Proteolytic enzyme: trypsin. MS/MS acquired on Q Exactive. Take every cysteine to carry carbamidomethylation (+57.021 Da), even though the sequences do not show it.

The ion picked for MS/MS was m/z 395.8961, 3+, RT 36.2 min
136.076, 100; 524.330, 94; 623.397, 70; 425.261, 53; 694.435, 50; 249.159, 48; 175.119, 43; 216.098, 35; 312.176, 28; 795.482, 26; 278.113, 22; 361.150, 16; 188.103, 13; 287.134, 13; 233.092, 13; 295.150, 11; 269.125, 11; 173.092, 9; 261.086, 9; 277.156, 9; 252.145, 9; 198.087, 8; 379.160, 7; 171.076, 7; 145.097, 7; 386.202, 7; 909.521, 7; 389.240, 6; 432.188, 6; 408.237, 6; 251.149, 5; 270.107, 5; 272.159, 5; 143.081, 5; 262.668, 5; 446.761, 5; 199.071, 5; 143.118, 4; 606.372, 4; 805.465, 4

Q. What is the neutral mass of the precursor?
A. Result 1184.666 Da; calc: (m/z − 1.00728) × 3.

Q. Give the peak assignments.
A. y1 +R (175.119), y2 +H (312.176), y3 +I (425.261), y4 +V (524.330), y4++ (262.668), y5 +V (623.397), y6 +A (694.435), y7 +T (795.482), y8 +N (909.521), b2 +IY (277.156), y2-NH3 (295.150), y3-NH3 (408.237), y5-NH3 (606.372), y7-H2O++ (389.240), a2 (249.159), internal-TA-CO (145.097), internal-TA (173.092), internal-NT-CO (188.103), internal-NT-H2O (198.087), internal-NT (216.098), internal-IH (251.149), internal-NTA-H2O (269.125), internal-TAV (272.159), internal-YN (278.113), internal-NTA (287.134), internal-YNT-H2O (361.150), internal-YNT (379.160), internal-NTAV (386.202), imm Y (136.076)

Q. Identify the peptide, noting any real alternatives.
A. IYNTAVVIHR
Confidence in the match: near certain
Alternative assignments: n/a